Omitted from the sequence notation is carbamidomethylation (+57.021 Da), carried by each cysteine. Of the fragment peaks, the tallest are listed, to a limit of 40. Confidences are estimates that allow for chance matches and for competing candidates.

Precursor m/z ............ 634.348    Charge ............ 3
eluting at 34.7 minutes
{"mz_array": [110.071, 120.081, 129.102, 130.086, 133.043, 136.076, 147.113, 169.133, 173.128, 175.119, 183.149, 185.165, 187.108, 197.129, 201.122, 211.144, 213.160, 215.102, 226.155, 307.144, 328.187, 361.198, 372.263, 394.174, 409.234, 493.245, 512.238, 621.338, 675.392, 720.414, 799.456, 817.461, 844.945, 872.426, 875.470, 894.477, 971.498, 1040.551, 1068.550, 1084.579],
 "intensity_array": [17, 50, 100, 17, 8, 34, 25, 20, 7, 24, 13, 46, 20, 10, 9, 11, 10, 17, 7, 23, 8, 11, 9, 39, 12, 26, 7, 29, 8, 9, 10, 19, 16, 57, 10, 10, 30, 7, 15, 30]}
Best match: IVGFRPELGDPVKVSCK
Match confidence: 0.99
Theoretical neutral mass: 1900.0241 Da
Bond coverage: 9 of 16
Observed mass: 1900.022 Da
Order not fixed by the main ion series: G3-D10
Labelled peaks: 120.08 [immonium F], 129.10 [y1-H2O], 130.09 [y1-NH3], 133.04 [immonium C(cam)], 147.11 [y1], 169.13 [internal-PV-CO], 185.17 [a2], 187.11 [internal-VS], 197.13 [internal-PV], 213.16 [b2], 307.14 [y2], 361.20 [internal-GFR], 394.17 [y3], 409.23 [y7++], 493.25 [y4], 512.24 [internal-PELGD], 621.34 [y5], 720.41 [y6], 817.46 [y7], 844.95 [y15++], 894.48 [y16++], 971.50 [y9-H2O], 1084.58 [b10]

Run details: Recorded for this sample: run type: standard. Ions fragmented via HCD. These are synthetic peptides, not a digest.